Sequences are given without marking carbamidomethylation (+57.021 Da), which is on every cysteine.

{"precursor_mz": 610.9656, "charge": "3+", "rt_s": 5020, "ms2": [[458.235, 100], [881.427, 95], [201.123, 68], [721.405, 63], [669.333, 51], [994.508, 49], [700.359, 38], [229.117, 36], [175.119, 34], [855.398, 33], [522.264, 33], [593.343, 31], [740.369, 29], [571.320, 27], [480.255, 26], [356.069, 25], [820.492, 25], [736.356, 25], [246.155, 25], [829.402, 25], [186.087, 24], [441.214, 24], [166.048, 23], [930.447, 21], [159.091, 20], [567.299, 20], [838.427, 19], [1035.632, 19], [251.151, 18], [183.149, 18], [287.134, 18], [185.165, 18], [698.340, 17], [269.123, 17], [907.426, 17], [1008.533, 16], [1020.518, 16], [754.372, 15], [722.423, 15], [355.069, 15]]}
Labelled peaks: 175.12 y1, 458.24 y4, 571.32 y5, 700.36 y6, 829.40 y7, 930.45 y8, 251.15 b2, 754.37 b7, 287.13 y2-NH3, 441.21 y4-NH3, 736.36 b7-H2O
ID: IHLDTSSFTEELPGER, probability 0.99
Modifications: none; Formula: C79H123N21O29; Monoisotopic mass: 1829.8796 Da; Explained intensity: 28%; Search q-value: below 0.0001; Order not shown by the fragments: I1-H2, L3-S7, P13-E15
Looks chimeric with: DIICQIAYAR/2 at m/z 611.81, with 229.12 b2, 246.16 y2, 480.26 y4, 593.34 y5, 881.43 y7, 994.51 y8

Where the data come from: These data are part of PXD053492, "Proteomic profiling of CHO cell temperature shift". Biological source: Cricetulus griseus. The sample: strain: CHO-K1 (monoclonal antibody producing); material: cells; medium: SFM-II; treatment: 37 °C (no shift). The protease here was trypsin. Spectra from Orbitrap Eclipse, fragmentation method HCD.